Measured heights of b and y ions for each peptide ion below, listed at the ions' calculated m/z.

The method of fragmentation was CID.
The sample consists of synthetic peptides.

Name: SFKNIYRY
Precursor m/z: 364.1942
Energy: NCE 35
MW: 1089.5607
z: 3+
MZ | Int. | label
182.0812 | 0.266 | y1
235.1077 | 0.165 | b2
239.1264 | 0.038 | b4 2+
251.1264 | 0.152 | y3 2+
295.6685 | 0.051 | b5 2+
307.6685 | 0.127 | y4 2+
338.1823 | 0.342 | y2
377.2001 | 0.038 | b6 2+
428.7374 | 0.962 | y6 2+
455.2507 | 0.392 | b7 2+
477.2456 | 0.215 | b4
501.2456 | 1.000 | y3
502.2716 | 0.696 | y7 2+
590.3297 | 0.114 | b5
614.3297 | 0.051 | y4
728.3726 | 0.025 | y5

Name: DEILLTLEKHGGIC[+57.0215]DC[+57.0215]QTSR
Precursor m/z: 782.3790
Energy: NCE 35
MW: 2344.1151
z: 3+
MZ | Int. | label
245.0768 | 0.120 | b2
246.1323 | 0.010 | y4 2+
262.1510 | 0.020 | y2
358.1609 | 0.210 | b3
363.1987 | 0.020 | y3
463.6764 | 0.030 | y7 2+
471.2449 | 0.150 | b4
491.2572 | 0.020 | y4
520.2184 | 0.010 | y8 2+
528.3028 | 0.010 | b9 2+
577.2399 | 0.040 | y10 2+
584.3290 | 0.050 | b5
625.3430 | 0.060 | b11 2+
645.7693 | 0.210 | y11 2+
651.2879 | 0.190 | y5
653.8537 | 0.040 | b12 2+
685.3767 | 0.060 | b6
709.8168 | 0.150 | y12 2+
710.3958 | 0.140 | b13 2+
766.3148 | 0.130 | y6
774.3381 | 0.270 | y13 2+
798.4608 | 0.020 | b7
830.8801 | 0.190 | y14 2+
847.9246 | 0.120 | b15 2+
881.4040 | 0.950 | y15 2+
926.3455 | 0.150 | y7
927.5034 | 0.100 | b8
937.9460 | 1.000 | y16 2+
991.9692 | 0.010 | b17 2+
994.4880 | 0.660 | y17 2+
1039.4296 | 0.040 | y8
1042.4930 | 0.030 | b18 2+
1051.0300 | 0.160 | y18 2+
1055.5983 | 0.020 | b9
1086.0090 | 0.040 | b19 2+
1096.4510 | 0.050 | y9
1153.4724 | 0.110 | y10
1192.6572 | 0.010 | b10
1290.5314 | 0.070 | y11
1418.6263 | 0.020 | y12

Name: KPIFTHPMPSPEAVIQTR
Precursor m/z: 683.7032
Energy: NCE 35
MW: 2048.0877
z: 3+
MZ | Int. | label
226.1550 | 0.030 | b2
243.6574 | 0.010 | b4 2+
259.1583 | 0.020 | y4 2+
276.1666 | 0.040 | y2
308.6925 | 0.010 | y5 2+
339.2391 | 0.040 | b3
344.2110 | 0.010 | y6 2+
362.7107 | 0.080 | b6 2+
404.2252 | 0.090 | y3
408.7323 | 0.020 | y7 2+
411.2371 | 0.210 | b7 2+
457.2587 | 0.820 | y8 2+
476.7573 | 0.870 | b8 2+
486.3075 | 0.020 | b4
500.7747 | 0.040 | y9 2+
517.3093 | 0.250 | y4
525.2837 | 0.060 | b9 2+
549.3011 | 0.990 | y10 2+
568.7997 | 0.210 | b10 2+
587.3552 | 0.070 | b5
614.8214 | 0.050 | y11 2+
616.3777 | 0.180 | y5
617.3260 | 0.090 | b11 2+
663.3477 | 0.420 | y12 2+
687.4148 | 0.120 | y6
717.3659 | 0.110 | b13 2+
724.4141 | 0.650 | b6
731.8772 | 0.020 | y13 2+
766.9001 | 0.090 | b14 2+
782.4011 | 0.050 | y14 2+
816.4574 | 0.080 | y7
821.4669 | 0.020 | b7
823.4421 | 0.070 | b15 2+
855.9352 | 0.090 | y15 2+
887.4714 | 0.020 | b16 2+
912.4773 | 0.320 | y16 2+
913.5101 | 0.610 | y8
937.9953 | 0.030 | b17 2+
952.5073 | 0.900 | b8
961.0037 | 0.860 | y17 2+
1000.5422 | 0.090 | y9
1097.5950 | 1.000 | y10
1136.5922 | 0.100 | b10
1228.6354 | 0.020 | y11
1325.6882 | 0.030 | y12

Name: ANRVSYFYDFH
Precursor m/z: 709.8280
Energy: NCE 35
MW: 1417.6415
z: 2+
MZ | Int. | label
303.1452 | 0.300 | y2
342.1884 | 0.030 | b3
418.1721 | 0.060 | y3
419.7140 | 0.020 | b7 2+
441.2568 | 0.030 | b4
528.2889 | 0.040 | b5
558.7591 | 0.030 | b9 2+
581.2354 | 0.090 | y4
617.2880 | 0.020 | y9 2+
632.2933 | 0.020 | b10 2+
674.3094 | 0.040 | y10 2+
691.3522 | 0.240 | b6
728.3038 | 0.080 | y5
838.4206 | 0.170 | b7
891.3672 | 0.040 | y6
978.3992 | 0.050 | y7
1001.4839 | 0.160 | b8
1077.4677 | 0.030 | y8
1116.5109 | 1.000 | b9
1263.5793 | 0.620 | b10

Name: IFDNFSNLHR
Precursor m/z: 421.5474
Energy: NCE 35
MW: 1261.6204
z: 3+
MZ | Int. | label
261.1598 | 0.080 | b2
312.1779 | 0.020 | y2
313.6721 | 0.010 | y5 2+
387.2063 | 0.020 | y6 2+
444.2278 | 0.060 | y7 2+
501.7412 | 1.000 | y8 2+
539.3049 | 0.020 | y4
575.2755 | 0.380 | y9 2+
626.3369 | 0.010 | y5

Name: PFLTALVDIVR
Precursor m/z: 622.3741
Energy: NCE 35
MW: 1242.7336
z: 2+
MZ | Int. | label
175.1190 | 0.015 | y1
245.1284 | 0.418 | b2
274.1874 | 0.045 | y2
357.7291 | 0.030 | y6 2+
358.2125 | 0.343 | b3
387.2714 | 0.119 | y3
443.7715 | 0.209 | y8 2+
459.2602 | 0.194 | b4
500.3135 | 0.030 | y9 2+
502.2984 | 0.433 | y4
530.2973 | 0.313 | b5
573.8477 | 0.045 | y10 2+
601.3668 | 0.880 | y5
643.3813 | 0.328 | b6
714.4509 | 0.776 | y6
742.4498 | 0.209 | b7
785.4880 | 0.612 | y7
857.4767 | 0.119 | b8
886.5356 | 1.000 | y8
970.5608 | 0.045 | b9
999.6197 | 0.911 | y9
1069.6292 | 0.179 | b10
1146.6881 | 0.104 | y10

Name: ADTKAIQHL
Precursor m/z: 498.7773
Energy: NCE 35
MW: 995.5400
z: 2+
MZ | Int. | label
187.0713 | 0.010 | b2
244.1292 | 0.150 | b5 2+
269.1608 | 0.100 | y2
288.1190 | 0.020 | b3
355.2214 | 0.040 | y6 2+
397.2194 | 0.040 | y3
405.7452 | 1.000 | y7 2+
416.2140 | 0.030 | b4
433.2299 | 0.390 | b8 2+
463.2587 | 0.040 | y8 2+
487.2511 | 0.040 | b5
510.3035 | 0.050 | y4
581.3406 | 0.190 | y5
600.3351 | 0.030 | b6
709.4355 | 0.020 | y6
728.3937 | 0.130 | b7
810.4832 | 0.020 | y7
865.4526 | 0.040 | b8

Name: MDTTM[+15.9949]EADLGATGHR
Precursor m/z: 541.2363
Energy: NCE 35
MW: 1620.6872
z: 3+
MZ | Int. | label
175.1190 | 0.030 | y1
185.1033 | 0.020 | y3 2+
235.6271 | 0.020 | y4 2+
247.0747 | 0.150 | b2
271.1457 | 0.030 | y5 2+
299.6564 | 0.080 | y6 2+
312.1779 | 0.020 | y2
348.1224 | 0.050 | b3
356.1985 | 0.160 | y7 2+
369.1993 | 0.130 | y3
449.1701 | 0.100 | b4
470.2470 | 0.150 | y4
513.7518 | 0.150 | y10 2+
587.2695 | 0.180 | y11 2+
596.2054 | 0.040 | b5
598.3056 | 0.210 | y6
637.7933 | 0.240 | y12 2+
688.3171 | 0.760 | y13 2+
711.3896 | 0.100 | y7
724.2950 | 0.080 | b14 2+
725.2480 | 0.060 | b6
745.8306 | 1.000 | y14 2+
796.2852 | 0.020 | b7
826.4166 | 0.030 | y8
911.3121 | 0.090 | b8
1024.3961 | 0.010 | b9
1081.4176 | 0.020 | b10

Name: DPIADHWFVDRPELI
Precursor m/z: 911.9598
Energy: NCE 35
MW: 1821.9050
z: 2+
MZ | Int. | label
397.2082 | 0.020 | b4
471.2813 | 0.020 | y4
512.2351 | 0.020 | b5
627.3824 | 0.160 | y5
649.2940 | 0.040 | b6
656.3458 | 0.040 | y10 2+
725.3491 | 0.010 | b12 2+
742.4094 | 0.060 | y6
749.3779 | 0.030 | y12 2+
789.8704 | 0.060 | b13 2+
805.9199 | 0.040 | y13 2+
835.3734 | 0.050 | b7
841.4778 | 0.060 | y7
846.4125 | 0.130 | b14 2+
854.4463 | 1.000 | y14 2+
982.4418 | 0.030 | b8
988.5462 | 0.130 | y8
1081.5101 | 0.070 | b9
1174.6255 | 0.110 | y9
1196.5371 | 0.100 | b10
1311.6844 | 0.090 | y10
1352.6382 | 0.040 | b11
1426.7114 | 0.030 | y11
1497.7485 | 0.030 | y12

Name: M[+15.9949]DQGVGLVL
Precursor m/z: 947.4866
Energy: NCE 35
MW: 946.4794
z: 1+
MZ | Int. | label
391.1282 | 0.020 | b3
448.1497 | 0.030 | b4
500.3443 | 0.020 | y5
547.2181 | 0.160 | b5
557.3657 | 0.040 | y6
604.2396 | 0.030 | b6
685.4243 | 0.080 | y7
717.3236 | 0.330 | b7
800.4512 | 0.010 | y8
816.3920 | 1.000 | b8

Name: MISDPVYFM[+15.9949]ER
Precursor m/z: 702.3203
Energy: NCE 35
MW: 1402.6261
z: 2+
MZ | Int. | label
245.1318 | 0.180 | b2
304.1616 | 0.030 | y2
332.1638 | 0.060 | b3
381.1680 | 0.020 | y5 2+
430.7022 | 0.020 | y6 2+
447.1908 | 0.310 | b4
451.1969 | 0.120 | y3
479.2286 | 0.300 | y7 2+
536.7421 | 0.040 | y8 2+
544.2435 | 0.030 | b5
580.2581 | 0.120 | y9 2+
598.2654 | 0.290 | y4
636.8001 | 0.050 | y10 2+
643.3120 | 0.170 | b6
761.3287 | 0.370 | y5
806.3753 | 0.250 | b7
860.3971 | 0.070 | y6
953.4437 | 0.060 | b8
957.4499 | 1.000 | y7
1072.4768 | 0.170 | y8
1100.4791 | 0.020 | b9
1159.5088 | 0.840 | y9
1229.5217 | 0.030 | b10
1272.5929 | 0.020 | y10